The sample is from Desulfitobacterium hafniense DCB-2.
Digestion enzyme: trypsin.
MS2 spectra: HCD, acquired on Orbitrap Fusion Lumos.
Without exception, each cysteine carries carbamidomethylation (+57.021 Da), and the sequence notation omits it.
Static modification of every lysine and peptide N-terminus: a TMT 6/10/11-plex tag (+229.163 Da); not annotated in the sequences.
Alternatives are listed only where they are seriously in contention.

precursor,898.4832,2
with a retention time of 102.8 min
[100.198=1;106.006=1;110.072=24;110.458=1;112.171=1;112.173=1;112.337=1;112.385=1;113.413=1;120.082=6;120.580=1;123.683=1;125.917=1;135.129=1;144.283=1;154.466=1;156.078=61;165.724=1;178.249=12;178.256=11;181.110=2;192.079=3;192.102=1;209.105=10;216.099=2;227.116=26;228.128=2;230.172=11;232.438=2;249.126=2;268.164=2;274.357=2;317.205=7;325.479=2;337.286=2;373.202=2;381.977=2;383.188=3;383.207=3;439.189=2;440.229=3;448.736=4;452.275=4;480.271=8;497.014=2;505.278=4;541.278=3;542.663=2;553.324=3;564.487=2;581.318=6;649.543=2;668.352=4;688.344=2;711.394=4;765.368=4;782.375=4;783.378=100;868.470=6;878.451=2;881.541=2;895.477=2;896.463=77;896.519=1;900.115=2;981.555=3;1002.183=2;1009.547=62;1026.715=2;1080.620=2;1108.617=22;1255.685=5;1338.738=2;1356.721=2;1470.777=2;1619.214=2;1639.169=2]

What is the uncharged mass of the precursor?
Neutral mass: 1794.952 Da; formula: (m/z − 1.00728) × 2.

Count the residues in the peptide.
Peptide length = 15 residues.

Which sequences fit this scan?
SYTSDIIVFTGGVAH (0.99)

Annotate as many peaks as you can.
156.078 y1, 227.116 y2, 383.207 y4, 440.229 y5, 541.278 y6, 688.344 y7, 317.205 b1, 480.271 b2, 581.318 b3, 668.352 b4, 783.378 b5, 896.463 b6, 1009.547 b7, 1108.617 b8, 1255.685 b9, 1470.777 b12, 209.105 y2-H2O, 765.368 b5-H2O, 878.451 b6-H2O, 452.275 a2, 553.324 a3, 868.470 a6, 981.555 a7, 1080.620 a8, 216.099 internal TGG, 249.126 internal FT, 110.072 imm. H, 120.082 imm. F, 230.172 intact tag

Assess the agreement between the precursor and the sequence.
Error +9.1 ppm vs. calculated m/z 898.4750.

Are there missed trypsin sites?
No.